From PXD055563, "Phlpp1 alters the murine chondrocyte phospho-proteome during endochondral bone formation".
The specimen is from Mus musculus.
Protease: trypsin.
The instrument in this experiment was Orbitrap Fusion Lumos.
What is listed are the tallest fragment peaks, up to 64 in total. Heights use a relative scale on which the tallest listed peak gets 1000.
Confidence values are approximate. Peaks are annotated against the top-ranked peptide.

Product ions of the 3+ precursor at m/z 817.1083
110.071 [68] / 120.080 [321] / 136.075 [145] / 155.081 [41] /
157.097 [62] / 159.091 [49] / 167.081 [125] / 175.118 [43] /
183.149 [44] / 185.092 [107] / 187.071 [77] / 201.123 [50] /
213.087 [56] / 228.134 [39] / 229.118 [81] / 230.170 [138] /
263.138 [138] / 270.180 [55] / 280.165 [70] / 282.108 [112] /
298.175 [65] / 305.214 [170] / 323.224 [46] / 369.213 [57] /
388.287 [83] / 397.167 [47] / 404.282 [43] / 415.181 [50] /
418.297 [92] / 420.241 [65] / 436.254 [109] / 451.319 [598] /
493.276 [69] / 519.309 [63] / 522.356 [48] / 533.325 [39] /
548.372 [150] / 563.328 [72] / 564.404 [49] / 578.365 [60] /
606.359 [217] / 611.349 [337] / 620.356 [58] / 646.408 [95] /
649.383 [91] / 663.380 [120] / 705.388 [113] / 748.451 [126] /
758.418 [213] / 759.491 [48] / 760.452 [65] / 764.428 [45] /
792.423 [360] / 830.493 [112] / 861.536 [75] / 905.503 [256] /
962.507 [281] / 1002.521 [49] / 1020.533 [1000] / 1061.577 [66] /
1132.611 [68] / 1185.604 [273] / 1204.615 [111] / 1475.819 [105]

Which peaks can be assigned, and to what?
451.32: y1 +K[+304.2071]
611.35: y2 +C[+57.0215]
758.42: y3 +F
962.51: y5 +GF
1061.58: y6 +V
1132.61: y7 +A
436.25: b1 +[+304.2071]-M
493.28: b2 +G
606.36: b3 +I
663.38: b4 +G
792.42: b5 +E
905.50: b6 +L
1020.53: b7 +D
1204.62: b9 +PS
1002.52: b7-18
578.37: a3
764.43: a5
157.10: int. VG
167.08: int. PS-18
185.09: int. PS
187.07: int. GE
201.12: int. SI
213.09: int. DP
228.13: int. GIG
229.12: int. LD
280.17: int. PSI-18
298.18: int. PSI
369.21: int. PSIA
415.18: int. GELD
120.08: imm F
305.21: whole tag

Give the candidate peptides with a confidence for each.
* [+304.2071]-MGIGELDPSIAVGFFC[+57.0215]K[+304.2071] | almost certain, 99%

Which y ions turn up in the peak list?
y1, y2, y3, y5, y6 and y7.

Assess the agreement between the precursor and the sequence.
By calculation the m/z is 817.1087, which means an error of -0.5 ppm.